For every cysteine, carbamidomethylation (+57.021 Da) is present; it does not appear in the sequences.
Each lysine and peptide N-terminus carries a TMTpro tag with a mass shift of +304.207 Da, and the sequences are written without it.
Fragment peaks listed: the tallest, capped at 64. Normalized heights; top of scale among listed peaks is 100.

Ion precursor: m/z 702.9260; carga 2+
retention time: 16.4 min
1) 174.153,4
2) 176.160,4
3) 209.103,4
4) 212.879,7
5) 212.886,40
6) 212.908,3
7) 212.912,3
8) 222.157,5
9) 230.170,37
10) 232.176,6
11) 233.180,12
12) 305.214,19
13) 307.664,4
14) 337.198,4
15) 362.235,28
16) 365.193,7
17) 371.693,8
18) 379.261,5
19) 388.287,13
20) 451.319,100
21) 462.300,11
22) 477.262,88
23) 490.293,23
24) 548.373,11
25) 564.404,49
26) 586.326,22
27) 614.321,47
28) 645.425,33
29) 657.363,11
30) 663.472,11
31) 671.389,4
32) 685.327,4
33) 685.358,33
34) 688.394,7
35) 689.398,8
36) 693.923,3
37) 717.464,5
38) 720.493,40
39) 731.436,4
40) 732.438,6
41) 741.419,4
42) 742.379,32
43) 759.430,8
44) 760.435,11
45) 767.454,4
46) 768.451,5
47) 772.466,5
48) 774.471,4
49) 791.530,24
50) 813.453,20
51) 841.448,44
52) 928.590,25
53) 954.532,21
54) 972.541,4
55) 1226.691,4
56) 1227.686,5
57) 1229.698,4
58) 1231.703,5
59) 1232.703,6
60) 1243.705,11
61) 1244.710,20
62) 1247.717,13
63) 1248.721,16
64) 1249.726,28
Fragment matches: 451.32 [y1 +K] | 564.40 [y2 +L] | 663.47 [y3 +V] | 720.49 [y4 +G] | 791.53 [y5 +A] | 928.59 [y6 +H] | 362.24 [b1 +G] | 477.26 [b2 +D] | 614.32 [b3 +H] | 685.36 [b4 +A] | 742.38 [b5 +G] | 371.69 [b5(2+)] | 841.45 [b6 +V] | 954.53 [b7 +L] | 586.33 [a3] | 657.36 [a4] | 813.45 [a6] | 693.92 [parent-H2O(2+)] | 209.10 [internal HA] | 365.19 [internal HAGV] | 305.21 [tag ion]
Assignment: GDHAGVLK - 99%
Chemical formula: C50[13C]14H107N13[15N]4O17 | Share of listed intensity explained: 60% | Bond coverage: 7 of 7 | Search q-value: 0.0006 | Measured neutral mass: 1403.837 Da

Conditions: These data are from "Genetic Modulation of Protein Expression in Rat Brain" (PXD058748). The sample analysed here came from Rattus norvegicus. Conditions of this sample: material: whole brain. Enzyme: trypsin. Instrument: Orbitrap Fusion; fragmentation: HCD.